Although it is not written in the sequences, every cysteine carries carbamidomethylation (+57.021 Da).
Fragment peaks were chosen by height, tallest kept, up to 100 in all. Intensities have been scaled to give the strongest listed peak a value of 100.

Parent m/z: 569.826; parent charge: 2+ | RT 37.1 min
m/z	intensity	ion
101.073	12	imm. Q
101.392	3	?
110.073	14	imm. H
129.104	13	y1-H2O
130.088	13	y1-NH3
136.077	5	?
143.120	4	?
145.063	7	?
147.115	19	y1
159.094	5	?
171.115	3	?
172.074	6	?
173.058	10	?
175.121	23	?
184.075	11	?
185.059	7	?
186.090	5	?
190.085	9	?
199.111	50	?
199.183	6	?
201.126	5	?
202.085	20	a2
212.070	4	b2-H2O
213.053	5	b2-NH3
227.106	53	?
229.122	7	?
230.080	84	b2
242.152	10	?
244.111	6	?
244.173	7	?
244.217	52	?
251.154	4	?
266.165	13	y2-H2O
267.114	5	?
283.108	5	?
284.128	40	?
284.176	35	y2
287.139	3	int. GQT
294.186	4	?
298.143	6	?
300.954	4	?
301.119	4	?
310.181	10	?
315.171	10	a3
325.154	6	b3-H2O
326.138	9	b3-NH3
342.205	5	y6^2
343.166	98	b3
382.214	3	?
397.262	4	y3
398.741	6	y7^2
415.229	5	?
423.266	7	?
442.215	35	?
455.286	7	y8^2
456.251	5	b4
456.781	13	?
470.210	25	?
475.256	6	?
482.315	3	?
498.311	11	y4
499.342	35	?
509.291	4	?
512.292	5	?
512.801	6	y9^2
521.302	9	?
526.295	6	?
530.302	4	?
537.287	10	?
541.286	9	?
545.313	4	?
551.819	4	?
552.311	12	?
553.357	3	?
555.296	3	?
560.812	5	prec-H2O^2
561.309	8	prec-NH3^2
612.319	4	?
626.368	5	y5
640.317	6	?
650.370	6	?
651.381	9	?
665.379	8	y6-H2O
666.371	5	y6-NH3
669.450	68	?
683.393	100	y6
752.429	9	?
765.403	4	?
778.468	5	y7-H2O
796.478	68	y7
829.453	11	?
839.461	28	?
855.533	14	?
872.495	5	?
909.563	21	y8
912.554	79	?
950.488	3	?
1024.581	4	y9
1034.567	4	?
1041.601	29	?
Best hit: NDLLGQTIHK
Probability correct: 0.90
Other contenders: nothing close
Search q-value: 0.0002 | Precursor neutral mass: 1137.637 Da
Likely co-fragmented peptide: DGQSTVELYK (2+, m/z 570.29): b2 173.058; b3 301.119; y2 310.181; y3 423.266; y4 552.311; y5 651.381; y6 752.429; y7 839.461

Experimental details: The digesting enzyme was trypsin. Run on Q Exactive HF-X, fragmented with HCD.